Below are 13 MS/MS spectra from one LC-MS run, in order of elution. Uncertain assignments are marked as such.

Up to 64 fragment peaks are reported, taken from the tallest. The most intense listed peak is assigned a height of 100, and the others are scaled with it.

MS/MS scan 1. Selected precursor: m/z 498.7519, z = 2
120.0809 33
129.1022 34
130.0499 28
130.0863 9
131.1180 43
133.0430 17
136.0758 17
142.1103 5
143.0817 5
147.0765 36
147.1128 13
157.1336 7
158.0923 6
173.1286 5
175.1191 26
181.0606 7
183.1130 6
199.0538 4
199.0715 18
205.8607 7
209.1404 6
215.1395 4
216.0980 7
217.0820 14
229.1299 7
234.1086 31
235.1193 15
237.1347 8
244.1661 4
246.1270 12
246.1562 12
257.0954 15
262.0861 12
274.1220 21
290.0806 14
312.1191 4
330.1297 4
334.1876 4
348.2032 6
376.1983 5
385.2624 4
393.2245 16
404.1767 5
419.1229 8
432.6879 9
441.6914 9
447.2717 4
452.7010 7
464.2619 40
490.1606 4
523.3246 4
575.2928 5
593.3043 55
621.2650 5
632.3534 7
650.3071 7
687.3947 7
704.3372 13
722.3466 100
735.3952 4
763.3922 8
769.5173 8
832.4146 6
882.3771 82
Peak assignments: 147.08 -> y1 | 234.11 -> y2 | 348.20 -> b3 | 447.27 -> b4 | 632.35 -> b6 | 763.39 -> b7 | 130.05 -> y1-NH3 | 216.10 -> y2-H2O | 217.08 -> y2-NH3 | 832.41 -> b8-H2O | 735.40 -> a7
Proposed sequence: IPHVQGMSQ (confidence 99%)
Formula: C42H69N13O13S | Monoisotopic mass: 995.4859 Da | Share of listed intensity explained: 16%

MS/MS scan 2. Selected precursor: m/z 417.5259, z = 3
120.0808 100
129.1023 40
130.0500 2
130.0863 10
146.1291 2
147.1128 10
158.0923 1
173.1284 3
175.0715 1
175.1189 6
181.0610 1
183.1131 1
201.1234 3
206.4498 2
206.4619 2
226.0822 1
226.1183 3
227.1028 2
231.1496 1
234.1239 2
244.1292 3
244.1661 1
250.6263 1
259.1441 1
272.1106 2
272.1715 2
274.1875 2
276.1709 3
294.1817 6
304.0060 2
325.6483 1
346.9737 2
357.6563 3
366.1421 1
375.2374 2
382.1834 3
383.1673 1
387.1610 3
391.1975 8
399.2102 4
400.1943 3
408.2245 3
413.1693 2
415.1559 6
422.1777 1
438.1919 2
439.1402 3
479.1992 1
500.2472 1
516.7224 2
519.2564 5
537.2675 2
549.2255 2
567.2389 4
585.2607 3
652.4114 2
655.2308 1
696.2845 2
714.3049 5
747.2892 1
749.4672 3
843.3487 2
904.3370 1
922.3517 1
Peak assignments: 147.11 -> y1 | 294.18 -> y2 | 408.22 -> y3 | 537.27 -> y4 | 747.29 -> y6 | 276.17 -> b2 | 391.20 -> b3 | 714.30 -> b6 | 357.66 -> b6++ | 843.35 -> b7 | 422.18 -> b7++ | 479.20 -> b8++ | 129.10 -> y1-H2O | 130.09 -> y1-NH3 | 519.26 -> y4-H2O | 259.14 -> b2-NH3 | 244.13 -> b4-NH3++ | 413.17 -> b7-H2O++ | 439.14 -> DLGE(al) internal | 120.08 -> imm F
Proposed sequence: FKDLGEENFK + an aluminium ion in place of three protons (+23.958 Da) (site open) (confidence 90%)

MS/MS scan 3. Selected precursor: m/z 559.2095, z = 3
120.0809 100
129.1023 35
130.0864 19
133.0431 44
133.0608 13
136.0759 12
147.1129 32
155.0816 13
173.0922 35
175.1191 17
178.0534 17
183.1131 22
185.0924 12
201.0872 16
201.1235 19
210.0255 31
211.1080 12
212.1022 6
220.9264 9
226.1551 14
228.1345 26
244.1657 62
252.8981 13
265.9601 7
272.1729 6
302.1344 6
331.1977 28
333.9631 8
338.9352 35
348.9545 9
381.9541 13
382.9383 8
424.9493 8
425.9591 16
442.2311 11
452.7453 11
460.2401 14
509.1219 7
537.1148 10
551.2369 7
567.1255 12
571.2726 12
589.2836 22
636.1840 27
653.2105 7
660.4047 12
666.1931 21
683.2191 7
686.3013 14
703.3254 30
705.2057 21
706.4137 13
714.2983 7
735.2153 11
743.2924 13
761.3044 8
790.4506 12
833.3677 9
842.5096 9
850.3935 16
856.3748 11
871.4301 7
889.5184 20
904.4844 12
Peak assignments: 147.11 -> y1 | 244.17 -> y2 | 331.20 -> y3 | 460.24 -> y4 | 589.28 -> y5 | 703.33 -> y6 | 850.39 -> y7 | 567.13 -> b5 | 666.19 -> b6 | 129.10 -> y1-H2O | 130.09 -> y1-NH3 | 226.16 -> y2-H2O | 442.23 -> y4-H2O | 571.27 -> y5-H2O | 686.30 -> y6-NH3 | 833.37 -> y7-NH3 | 120.08 -> imm F | 133.04 -> imm C(cam)
Proposed sequence: AESPEVC(cam)FNEESPK, carrying an iron(III) ion in place of three protons (+52.911 Da) at an undetermined site (confidence 90%)

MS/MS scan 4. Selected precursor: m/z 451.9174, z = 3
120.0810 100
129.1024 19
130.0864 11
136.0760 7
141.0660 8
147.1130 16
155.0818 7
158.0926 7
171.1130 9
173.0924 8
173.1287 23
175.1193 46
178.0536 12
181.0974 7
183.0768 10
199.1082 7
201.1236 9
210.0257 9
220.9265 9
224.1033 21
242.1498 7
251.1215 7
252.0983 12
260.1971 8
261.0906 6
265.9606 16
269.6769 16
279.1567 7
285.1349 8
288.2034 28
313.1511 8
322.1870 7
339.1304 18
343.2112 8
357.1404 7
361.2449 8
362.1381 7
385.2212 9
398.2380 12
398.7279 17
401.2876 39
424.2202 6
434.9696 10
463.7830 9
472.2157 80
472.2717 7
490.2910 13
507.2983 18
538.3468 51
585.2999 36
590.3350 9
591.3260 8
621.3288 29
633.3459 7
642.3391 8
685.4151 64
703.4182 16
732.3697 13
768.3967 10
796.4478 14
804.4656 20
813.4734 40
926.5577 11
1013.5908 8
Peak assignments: 175.12 -> y1 | 288.20 -> y2 | 401.29 -> y3 | 538.35 -> y4 | 269.68 -> y4++ | 685.42 -> y5 | 343.21 -> y5++ | 813.47 -> y6 | 926.56 -> y7 | 463.78 -> y7++ | 1013.59 -> y8 | 507.30 -> y8++ | 183.08 -> b2 | 158.09 -> y1-NH3 | 796.45 -> y6-NH3 | 398.73 -> y6-NH3++ | 252.10 -> b3-H2O | 155.08 -> a2 | 173.13 -> SL-CO internal | 201.12 -> SL internal | 242.15 -> LQ internal | 285.13 -> FH internal | 357.14 -> E(-h2o)SAS internal | 120.08 -> imm F
Proposed sequence: AE(-h2o)SASLQFHILR (confidence 75%) or AES(-h2o)ASLQFHILR (confidence 10%)
Positional isomers that this scan does not fully resolve.

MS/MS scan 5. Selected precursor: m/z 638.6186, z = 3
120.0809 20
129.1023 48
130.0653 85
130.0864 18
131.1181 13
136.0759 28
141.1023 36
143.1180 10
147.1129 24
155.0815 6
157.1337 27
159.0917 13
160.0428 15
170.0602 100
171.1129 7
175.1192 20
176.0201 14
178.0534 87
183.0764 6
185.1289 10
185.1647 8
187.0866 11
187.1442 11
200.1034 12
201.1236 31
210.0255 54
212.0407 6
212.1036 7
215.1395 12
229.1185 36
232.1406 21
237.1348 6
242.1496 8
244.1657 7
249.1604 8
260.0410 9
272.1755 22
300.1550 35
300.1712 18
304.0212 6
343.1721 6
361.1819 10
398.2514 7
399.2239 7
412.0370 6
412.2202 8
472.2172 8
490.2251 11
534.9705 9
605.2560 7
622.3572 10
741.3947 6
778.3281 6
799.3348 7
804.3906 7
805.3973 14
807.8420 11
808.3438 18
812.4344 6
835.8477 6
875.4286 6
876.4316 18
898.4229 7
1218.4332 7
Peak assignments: 175.12 -> y1 | 232.14 -> y2 | 361.18 -> y3 | 490.23 -> y4 | 605.26 -> y5 | 807.84 -> y13++ | 300.17 -> b2 | 343.17 -> y3-H2O | 472.22 -> y4-H2O | 799.33 -> y13-NH3++ | 272.18 -> a2 | 136.08 -> imm Y | 159.09 -> imm W | 808.34 -> y13++ 13C
Proposed sequence: LWIQRPGIYEDEEGR with an iron(III) ion in place of three protons (+52.911 Da) (unlocalised) (confidence 40%)

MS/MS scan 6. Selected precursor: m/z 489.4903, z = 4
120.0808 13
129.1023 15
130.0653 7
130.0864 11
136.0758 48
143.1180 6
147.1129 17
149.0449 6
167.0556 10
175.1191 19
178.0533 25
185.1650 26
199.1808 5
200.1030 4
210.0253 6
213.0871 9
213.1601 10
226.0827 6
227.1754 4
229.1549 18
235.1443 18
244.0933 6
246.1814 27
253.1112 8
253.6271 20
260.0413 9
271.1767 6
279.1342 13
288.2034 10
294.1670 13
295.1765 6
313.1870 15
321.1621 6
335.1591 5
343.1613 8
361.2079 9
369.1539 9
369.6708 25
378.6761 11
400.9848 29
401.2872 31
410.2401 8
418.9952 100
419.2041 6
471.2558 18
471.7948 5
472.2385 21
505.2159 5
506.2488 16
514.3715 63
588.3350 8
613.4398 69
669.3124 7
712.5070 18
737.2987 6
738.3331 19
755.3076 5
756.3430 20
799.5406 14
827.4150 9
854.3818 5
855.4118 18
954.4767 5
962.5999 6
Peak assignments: 147.11 -> y1 | 246.18 -> y2 | 361.21 -> y3 | 588.34 -> y5 | 200.10 -> b2 | 313.19 -> b3 | 410.24 -> b4 | 129.10 -> y1-H2O | 130.09 -> y1-NH3 | 229.15 -> y2-NH3 | 471.26 -> y4-H2O | 472.24 -> y4-NH3 | 295.18 -> b3-H2O | 343.16 -> VQD internal | 136.08 -> imm Y
Proposed sequence: QAIPLDENEGIYVQDVK with an aluminium ion in place of three protons (+23.958 Da) (unlocalised) (confidence 40%)

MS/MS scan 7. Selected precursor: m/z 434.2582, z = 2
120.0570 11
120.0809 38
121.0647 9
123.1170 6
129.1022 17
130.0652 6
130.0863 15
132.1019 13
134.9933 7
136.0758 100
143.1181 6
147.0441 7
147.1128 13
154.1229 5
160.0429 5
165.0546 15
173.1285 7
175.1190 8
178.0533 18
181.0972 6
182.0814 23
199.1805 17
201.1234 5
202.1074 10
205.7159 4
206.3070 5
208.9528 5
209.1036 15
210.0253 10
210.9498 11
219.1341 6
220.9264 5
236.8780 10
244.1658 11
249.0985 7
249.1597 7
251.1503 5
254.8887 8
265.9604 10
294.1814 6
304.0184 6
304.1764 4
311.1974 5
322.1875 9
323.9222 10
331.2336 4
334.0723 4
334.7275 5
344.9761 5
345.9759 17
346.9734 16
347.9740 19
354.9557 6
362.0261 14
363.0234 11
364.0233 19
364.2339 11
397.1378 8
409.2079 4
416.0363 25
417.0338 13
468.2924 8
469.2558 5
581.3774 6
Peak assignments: none made
Proposed sequence: unknown

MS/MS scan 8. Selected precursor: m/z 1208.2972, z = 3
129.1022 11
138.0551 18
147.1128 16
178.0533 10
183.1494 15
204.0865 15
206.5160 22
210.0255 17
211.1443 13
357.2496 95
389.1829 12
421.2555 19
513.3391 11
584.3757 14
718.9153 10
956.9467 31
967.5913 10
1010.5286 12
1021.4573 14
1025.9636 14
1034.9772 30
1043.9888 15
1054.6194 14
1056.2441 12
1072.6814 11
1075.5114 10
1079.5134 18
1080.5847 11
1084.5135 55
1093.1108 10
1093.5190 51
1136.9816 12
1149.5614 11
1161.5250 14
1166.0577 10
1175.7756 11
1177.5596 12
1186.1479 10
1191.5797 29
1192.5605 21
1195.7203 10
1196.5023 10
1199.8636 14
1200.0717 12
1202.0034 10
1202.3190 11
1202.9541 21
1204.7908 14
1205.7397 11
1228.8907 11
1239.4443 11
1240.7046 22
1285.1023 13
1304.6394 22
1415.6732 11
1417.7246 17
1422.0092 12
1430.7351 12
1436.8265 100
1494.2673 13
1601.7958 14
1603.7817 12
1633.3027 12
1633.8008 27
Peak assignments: 147.11 -> y1 | 357.25 -> y3 | 513.34 -> y5 | 584.38 -> y6 | 967.59 -> y10 | 1054.62 -> y11 | 1240.70 -> y12 | 1436.83 -> y14 | 718.92 -> y14++ | 421.26 -> b4 | 1021.46 -> b9 | 1304.64 -> b12 | 1417.72 -> b13 | 1603.78 -> b15 | 956.95 -> b18++ | 1043.99 -> b20++ | 1093.52 -> b21++ | 1633.30 -> b32++ | 129.10 -> y1-H2O | 1034.98 -> b20-H2O++ | 1084.51 -> b21-H2O++ | 183.15 -> PL-CO internal | 211.14 -> PL internal | 1633.80 -> b32++ 13C
Proposed sequence: LGIHSESC(cam)HGLILGEHGDSSVPVWSGVNIAGVPLK via the M+1 peak (confidence 90%)
Formula: C160H253N45O49S | Monoisotopic mass: 3620.8410 Da | Share of listed intensity explained: 54%

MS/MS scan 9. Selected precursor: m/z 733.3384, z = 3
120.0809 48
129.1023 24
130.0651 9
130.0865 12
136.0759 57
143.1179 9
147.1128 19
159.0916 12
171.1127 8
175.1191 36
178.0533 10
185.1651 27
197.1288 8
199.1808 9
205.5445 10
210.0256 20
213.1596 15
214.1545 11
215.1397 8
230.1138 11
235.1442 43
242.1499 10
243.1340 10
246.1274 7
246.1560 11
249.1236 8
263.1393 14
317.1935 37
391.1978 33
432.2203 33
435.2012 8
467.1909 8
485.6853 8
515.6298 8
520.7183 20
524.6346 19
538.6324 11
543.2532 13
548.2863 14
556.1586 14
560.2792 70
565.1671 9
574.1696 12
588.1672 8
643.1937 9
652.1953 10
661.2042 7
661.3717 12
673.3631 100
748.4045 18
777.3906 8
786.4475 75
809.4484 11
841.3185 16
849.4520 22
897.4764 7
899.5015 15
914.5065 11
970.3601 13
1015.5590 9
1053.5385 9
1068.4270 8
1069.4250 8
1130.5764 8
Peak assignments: 175.12 -> y1 | 246.16 -> y2 | 317.19 -> y3 | 432.22 -> y4 | 560.28 -> y5 | 673.36 -> y6 | 786.45 -> y7 | 914.51 -> y8 | 1015.56 -> y9 | 1130.58 -> y10 | 263.14 -> b2 | 391.20 -> b3 | 1068.43 -> b9 | 543.25 -> y5-NH3 | 897.48 -> y8-NH3 | 235.14 -> a2 | 214.15 -> QL-CO internal | 230.11 -> TQ internal | 242.15 -> QL internal | 136.08 -> imm Y | 1069.43 -> b9 13C
Proposed sequence: YVQLPADEVDTQLLQDAAR and an iron(III) ion in place of three protons (+52.911 Da), position not fixed by the fragments (confidence 90%)

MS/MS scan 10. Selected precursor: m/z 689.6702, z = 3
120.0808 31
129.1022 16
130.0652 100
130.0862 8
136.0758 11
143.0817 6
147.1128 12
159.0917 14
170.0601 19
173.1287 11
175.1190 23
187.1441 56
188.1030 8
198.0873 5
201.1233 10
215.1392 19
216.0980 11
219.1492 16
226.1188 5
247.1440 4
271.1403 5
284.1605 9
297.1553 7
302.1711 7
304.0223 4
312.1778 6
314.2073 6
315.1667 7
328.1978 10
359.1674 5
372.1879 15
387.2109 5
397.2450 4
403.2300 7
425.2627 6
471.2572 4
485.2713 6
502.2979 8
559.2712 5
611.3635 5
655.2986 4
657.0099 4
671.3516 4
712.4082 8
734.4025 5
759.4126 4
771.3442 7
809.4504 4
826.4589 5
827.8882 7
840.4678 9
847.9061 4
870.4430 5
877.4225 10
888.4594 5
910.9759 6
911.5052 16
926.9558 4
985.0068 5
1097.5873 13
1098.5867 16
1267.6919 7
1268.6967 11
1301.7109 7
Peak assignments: 175.12 -> y1 | 403.23 -> y3 | 502.30 -> y4 | 759.41 -> y6 | 216.10 -> b2 | 315.17 -> b3 | 485.27 -> y4-NH3 | 671.35 -> y5-NH3 | 198.09 -> b2-H2O | 297.16 -> b3-H2O | 188.10 -> a2 | 120.08 -> imm F | 159.09 -> imm W
Proposed sequence: NTVVLFVPQQEAWVVER with an iron(III) ion in place of three protons (+52.911 Da) (unlocalised) (confidence 40%)

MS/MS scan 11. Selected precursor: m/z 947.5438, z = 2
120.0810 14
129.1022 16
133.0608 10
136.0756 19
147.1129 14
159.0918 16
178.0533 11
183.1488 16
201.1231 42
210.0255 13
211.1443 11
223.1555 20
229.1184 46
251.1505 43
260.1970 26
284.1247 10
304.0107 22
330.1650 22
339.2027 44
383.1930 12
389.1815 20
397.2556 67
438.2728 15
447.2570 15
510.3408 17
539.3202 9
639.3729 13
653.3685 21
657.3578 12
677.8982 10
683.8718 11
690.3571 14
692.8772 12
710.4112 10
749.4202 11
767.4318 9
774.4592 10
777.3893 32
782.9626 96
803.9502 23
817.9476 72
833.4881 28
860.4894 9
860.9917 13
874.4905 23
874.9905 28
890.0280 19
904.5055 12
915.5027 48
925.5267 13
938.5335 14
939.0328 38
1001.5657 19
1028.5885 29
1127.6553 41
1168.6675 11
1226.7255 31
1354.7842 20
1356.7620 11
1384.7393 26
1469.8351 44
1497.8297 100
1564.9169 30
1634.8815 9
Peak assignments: none made
Proposed sequence: no confident match

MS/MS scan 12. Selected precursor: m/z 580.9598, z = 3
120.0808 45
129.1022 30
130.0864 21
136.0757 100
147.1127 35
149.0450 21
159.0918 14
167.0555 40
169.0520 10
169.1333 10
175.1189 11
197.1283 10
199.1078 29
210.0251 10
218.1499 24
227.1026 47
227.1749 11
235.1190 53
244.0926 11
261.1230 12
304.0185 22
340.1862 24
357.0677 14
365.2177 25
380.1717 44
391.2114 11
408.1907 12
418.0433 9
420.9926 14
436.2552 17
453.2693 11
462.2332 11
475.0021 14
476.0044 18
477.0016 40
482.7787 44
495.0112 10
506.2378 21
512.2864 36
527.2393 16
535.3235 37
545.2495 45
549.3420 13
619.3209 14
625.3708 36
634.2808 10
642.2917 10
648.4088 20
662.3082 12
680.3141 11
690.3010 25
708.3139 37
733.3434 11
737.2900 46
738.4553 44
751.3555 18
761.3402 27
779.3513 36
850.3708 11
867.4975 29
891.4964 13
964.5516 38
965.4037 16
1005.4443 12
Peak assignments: 147.11 -> y1 | 462.23 -> y3 | 634.28 -> y5 | 737.29 -> y6 | 850.37 -> y7 | 965.40 -> y8 | 197.13 -> b2 | 535.32 -> b6 | 648.41 -> b7 | 891.50 -> b9 | 129.10 -> y1-H2O | 130.09 -> y1-NH3 | 169.13 -> a2 | 159.09 -> imm W
Proposed sequence: VPPGALIQDICGDWEK (confidence 99%)
Formula: C78H121N19O24S | Monoisotopic mass: 1739.8553 Da | Share of listed intensity explained: 19%

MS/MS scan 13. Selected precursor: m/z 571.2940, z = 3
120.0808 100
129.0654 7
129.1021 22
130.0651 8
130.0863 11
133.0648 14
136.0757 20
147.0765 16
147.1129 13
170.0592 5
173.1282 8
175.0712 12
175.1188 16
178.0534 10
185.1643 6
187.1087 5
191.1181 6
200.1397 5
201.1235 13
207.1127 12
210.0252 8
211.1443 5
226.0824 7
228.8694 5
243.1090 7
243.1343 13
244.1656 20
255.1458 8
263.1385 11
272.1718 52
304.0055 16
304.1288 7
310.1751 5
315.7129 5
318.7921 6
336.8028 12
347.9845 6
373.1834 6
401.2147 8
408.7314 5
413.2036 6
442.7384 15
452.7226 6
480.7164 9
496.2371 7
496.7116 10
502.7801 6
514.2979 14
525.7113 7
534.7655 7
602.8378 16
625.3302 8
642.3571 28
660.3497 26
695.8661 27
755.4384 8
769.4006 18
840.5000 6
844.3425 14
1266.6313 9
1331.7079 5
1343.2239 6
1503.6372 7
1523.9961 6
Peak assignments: none made
Proposed sequence: no peptide assigned

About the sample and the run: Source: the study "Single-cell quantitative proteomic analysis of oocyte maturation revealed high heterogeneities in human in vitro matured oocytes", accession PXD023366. The specimen is from Homo sapiens. Experimental condition: material: oocyte (single cell); time: germinal vesicle stage; treatment: none (immature). Peptides were generated by digestion with trypsin. Instrument: Q Exactive HF, HCD.